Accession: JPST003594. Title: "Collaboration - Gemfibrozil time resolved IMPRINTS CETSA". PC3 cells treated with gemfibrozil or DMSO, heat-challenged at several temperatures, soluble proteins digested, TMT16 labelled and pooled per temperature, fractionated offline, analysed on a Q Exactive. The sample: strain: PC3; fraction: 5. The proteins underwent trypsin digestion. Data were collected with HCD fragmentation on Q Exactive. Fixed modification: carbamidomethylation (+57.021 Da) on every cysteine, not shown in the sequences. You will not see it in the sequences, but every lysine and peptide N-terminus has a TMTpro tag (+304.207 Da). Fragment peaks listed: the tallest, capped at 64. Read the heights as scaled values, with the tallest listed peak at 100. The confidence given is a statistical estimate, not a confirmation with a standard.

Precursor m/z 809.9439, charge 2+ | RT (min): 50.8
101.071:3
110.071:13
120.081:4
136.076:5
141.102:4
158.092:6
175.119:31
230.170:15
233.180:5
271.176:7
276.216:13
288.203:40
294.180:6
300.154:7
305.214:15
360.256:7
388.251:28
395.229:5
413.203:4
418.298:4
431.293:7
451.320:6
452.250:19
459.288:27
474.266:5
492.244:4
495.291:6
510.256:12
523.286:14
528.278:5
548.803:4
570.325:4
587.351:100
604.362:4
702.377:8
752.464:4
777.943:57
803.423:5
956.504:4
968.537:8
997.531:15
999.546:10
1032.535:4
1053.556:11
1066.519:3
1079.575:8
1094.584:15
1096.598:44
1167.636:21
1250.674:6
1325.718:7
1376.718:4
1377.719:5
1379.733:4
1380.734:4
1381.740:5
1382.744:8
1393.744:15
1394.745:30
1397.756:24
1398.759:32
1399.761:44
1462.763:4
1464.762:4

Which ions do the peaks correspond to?
158.092,y1-NH3
175.119,y1
271.176,y2-NH3
288.203,y2
294.180,int. PPV
300.154,int. LGE
305.214,intact tag
395.229,int. PPVT
413.203,int. PVTD
452.250,b1
459.288,b2-CH4SO
474.266,y4
495.291,a2
510.256,int. PPVTD
523.286,b2
548.803,y10^2
570.325,y5-NH3
587.351,y5
702.377,y6
752.464,b5-CH4SO
777.943,precursor-CH4SO^2
803.423,y7
968.537,b7-CH4SO
999.546,y9
1032.535,b7
1079.575,y10-NH3
1096.598,y10
1167.636,y11

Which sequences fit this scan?
M(ox)APPVTDLGELR
Assignment confidence: firm

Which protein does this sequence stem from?
Oxygen-dependent coproporphyrinogen-III oxidase, mitochondrial (CPOX, P36551), residues 131 to 142.

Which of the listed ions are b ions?
b1, b2 and b7.